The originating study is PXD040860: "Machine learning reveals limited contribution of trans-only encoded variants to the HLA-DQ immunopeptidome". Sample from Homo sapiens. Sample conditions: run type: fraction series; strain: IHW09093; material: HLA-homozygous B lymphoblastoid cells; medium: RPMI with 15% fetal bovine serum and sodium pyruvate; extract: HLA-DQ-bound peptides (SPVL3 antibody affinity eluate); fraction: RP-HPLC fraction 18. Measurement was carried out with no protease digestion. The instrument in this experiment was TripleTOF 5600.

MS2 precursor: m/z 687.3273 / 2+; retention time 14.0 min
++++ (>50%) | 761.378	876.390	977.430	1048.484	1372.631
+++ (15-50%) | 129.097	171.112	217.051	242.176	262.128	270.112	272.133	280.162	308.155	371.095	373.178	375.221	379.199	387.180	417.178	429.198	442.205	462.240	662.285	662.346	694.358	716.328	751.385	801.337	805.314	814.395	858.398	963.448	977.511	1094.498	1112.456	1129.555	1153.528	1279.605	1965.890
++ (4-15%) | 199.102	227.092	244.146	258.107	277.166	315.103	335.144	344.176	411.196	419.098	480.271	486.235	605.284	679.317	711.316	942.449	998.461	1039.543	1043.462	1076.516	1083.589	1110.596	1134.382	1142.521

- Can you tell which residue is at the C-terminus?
  Aspartate (D).

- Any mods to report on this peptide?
  None.

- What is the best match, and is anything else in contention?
  EPVATDVGDDLKD
Probability: 99%
Next best: none

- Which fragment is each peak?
  a2 = 199.102, y2 = 262.128, b3-H2O = 308.155, y3 = 375.221, b4-H2O = 379.199, int VATD = 387.180, y5 = 605.284, y6 = 662.285, b7-H2O = 694.358, b8-H2O = 751.385, y7 = 761.378, y8-H2O = 858.398, y8 = 876.390, y9 = 977.430, y10 = 1048.484, b11-H2O = 1094.498, y11-H2O = 1129.555

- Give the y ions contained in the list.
  y2, y3, y5, y6, y7, y8, y9 and y10.